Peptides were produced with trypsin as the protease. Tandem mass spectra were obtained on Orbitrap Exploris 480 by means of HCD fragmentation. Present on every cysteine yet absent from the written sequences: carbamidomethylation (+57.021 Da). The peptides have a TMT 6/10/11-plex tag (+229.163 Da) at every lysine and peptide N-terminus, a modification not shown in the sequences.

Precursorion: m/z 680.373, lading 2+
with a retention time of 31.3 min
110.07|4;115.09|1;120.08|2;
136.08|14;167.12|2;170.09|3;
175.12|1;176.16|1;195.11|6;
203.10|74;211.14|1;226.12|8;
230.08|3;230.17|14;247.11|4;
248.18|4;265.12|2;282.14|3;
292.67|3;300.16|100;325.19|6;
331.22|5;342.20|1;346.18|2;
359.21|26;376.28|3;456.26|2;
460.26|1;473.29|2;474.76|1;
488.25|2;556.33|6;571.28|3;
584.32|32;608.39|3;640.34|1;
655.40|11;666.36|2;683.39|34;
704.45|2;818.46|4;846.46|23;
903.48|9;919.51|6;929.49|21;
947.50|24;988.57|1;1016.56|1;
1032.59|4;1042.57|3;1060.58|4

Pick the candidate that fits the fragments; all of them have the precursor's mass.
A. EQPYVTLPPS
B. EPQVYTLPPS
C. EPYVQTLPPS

B.

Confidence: 99%
Matched peaks: 300.16 (y3); 203.10 (y2); 683.39 (b4); 584.32 (b3); 359.21 (b1); 947.50 (b6); 846.46 (b5); 929.49 (b6-H2O); 230.17 (whole tag); 136.08 (Imm-Y); 655.40 (a4); 226.12 (int(PQ)); 195.11 (int(PP)); 919.51 (a6); 325.19 (int(PQV)); 556.33 (a3); 331.22 (a1); 818.46 (a5); 247.11 (int(YT-H2O)); 1060.58 (b7); 1032.59 (a7); 1042.57 (b7-H2O); 282.14 (y3-H2O); 456.26 (b2); 167.12 (int(PP-CO)); 488.25 (int(PQVY)); 265.12 (int(YT)); 666.36 (b4-NH3); 211.14 (int(LP))